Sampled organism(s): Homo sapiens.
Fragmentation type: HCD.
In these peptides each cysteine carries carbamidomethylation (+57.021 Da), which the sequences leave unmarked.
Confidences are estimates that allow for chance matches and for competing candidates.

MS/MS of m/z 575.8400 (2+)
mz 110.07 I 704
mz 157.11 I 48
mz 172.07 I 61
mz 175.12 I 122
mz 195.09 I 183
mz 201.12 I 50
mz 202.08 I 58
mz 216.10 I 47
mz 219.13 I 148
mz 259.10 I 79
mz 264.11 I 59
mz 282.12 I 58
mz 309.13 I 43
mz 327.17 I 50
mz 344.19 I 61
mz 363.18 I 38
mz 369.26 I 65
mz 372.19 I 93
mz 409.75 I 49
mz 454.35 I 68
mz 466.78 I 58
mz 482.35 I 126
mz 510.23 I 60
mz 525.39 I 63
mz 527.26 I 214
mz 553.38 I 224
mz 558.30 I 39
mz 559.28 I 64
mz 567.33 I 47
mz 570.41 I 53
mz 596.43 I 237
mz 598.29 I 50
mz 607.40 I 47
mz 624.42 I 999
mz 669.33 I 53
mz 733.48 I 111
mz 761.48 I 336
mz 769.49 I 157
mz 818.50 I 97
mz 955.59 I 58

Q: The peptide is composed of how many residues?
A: 11 residues.

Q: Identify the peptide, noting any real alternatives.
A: {"RVLIAAHGNSL": "99%"}

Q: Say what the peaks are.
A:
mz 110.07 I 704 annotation immonium H
mz 157.11 I 48 annotation unassigned
mz 172.07 I 61 annotation internal GN
mz 175.12 I 122 annotation unassigned
mz 195.09 I 183 annotation internal HG
mz 201.12 I 50 annotation y2-H2O
mz 202.08 I 58 annotation internal NS
mz 216.10 I 47 annotation unassigned
mz 219.13 I 148 annotation y2
mz 259.10 I 79 annotation internal GNS
mz 264.11 I 59 annotation unassigned
mz 282.12 I 58 annotation unassigned
mz 309.13 I 43 annotation internal HGN
mz 327.17 I 50 annotation unassigned
mz 344.19 I 61 annotation unassigned
mz 363.18 I 38 annotation unassigned
mz 369.26 I 65 annotation b3
mz 372.19 I 93 annotation y4-H2O
mz 409.75 I 49 annotation b8++
mz 454.35 I 68 annotation a4
mz 466.78 I 58 annotation b9++
mz 482.35 I 126 annotation b4
mz 510.23 I 60 annotation y5-NH3
mz 525.39 I 63 annotation a5
mz 527.26 I 214 annotation y5
mz 553.38 I 224 annotation b5
mz 558.30 I 39 annotation unassigned
mz 559.28 I 64 annotation unassigned
mz 567.33 I 47 annotation precursor-NH3++
mz 570.41 I 53 annotation unassigned
mz 596.43 I 237 annotation a6
mz 598.29 I 50 annotation y6
mz 607.40 I 47 annotation b6-NH3
mz 624.42 I 999 annotation b6
mz 669.33 I 53 annotation y7
mz 733.48 I 111 annotation a7
mz 761.48 I 336 annotation b7
mz 769.49 I 157 annotation unassigned
mz 818.50 I 97 annotation b8
mz 955.59 I 58 annotation unassigned

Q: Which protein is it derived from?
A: Phosphoglycerate mutase 2 (PGAM2, P15259), residues 180 to 190 (not unique: other genes encoding it, 2).

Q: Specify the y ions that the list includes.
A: y2, y5, y6 and y7.

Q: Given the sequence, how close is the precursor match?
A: The calculated value is m/z 575.8382, and the resulting error is +3.1 ppm.